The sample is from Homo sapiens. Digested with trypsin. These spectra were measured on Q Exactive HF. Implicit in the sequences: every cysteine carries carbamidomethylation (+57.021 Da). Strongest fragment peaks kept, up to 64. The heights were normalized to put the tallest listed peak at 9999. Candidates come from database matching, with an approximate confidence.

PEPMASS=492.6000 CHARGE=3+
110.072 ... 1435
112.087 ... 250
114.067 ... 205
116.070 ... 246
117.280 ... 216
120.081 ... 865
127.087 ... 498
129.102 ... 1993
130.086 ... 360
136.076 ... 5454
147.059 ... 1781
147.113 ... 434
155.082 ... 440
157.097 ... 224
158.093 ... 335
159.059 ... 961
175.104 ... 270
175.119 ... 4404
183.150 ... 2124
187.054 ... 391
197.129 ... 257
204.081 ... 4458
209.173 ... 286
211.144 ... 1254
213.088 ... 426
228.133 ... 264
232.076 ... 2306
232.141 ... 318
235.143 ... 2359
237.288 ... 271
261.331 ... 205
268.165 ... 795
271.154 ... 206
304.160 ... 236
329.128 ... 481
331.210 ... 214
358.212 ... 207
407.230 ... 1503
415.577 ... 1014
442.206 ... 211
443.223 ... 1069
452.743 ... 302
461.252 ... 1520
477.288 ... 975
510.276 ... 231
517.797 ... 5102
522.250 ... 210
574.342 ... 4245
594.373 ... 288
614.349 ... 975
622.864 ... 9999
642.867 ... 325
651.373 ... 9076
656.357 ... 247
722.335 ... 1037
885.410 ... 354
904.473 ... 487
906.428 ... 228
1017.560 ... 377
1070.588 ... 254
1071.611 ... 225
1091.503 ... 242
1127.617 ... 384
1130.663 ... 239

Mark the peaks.
y1+ +R = 175.119, y2+ +E = 304.160, y7++ = 461.252, y8++ +I = 517.797, y9++ +L = 574.342, y10++ +P = 622.864, y10+++ = 415.577, y11++ +G = 651.373, b2+ +[+43.0058]-MG = 232.076, b3+ +P = 329.128, b4+ +L = 442.206, y1-NH3+ = 158.093, y8-NH3+ = 1017.560, y9-NH3+ = 1130.663, y10-NH3++ = 614.349, y11-NH3++ = 642.867, b8-H2O+ = 904.473, b8-H2O++ = 452.743, a1+ = 147.059, a2+ = 204.081, int. GP-CO = 127.087, int. GP = 155.082, int. PL-CO = 183.150, int. PL = 211.144, int. IN = 228.133, int. GPL = 268.165, int. PLINR = 594.373, H immonium = 110.072, R-NH3 immonium = 112.087

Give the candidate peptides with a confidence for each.
  [+43.0058]-MGPLINRPHLER	85%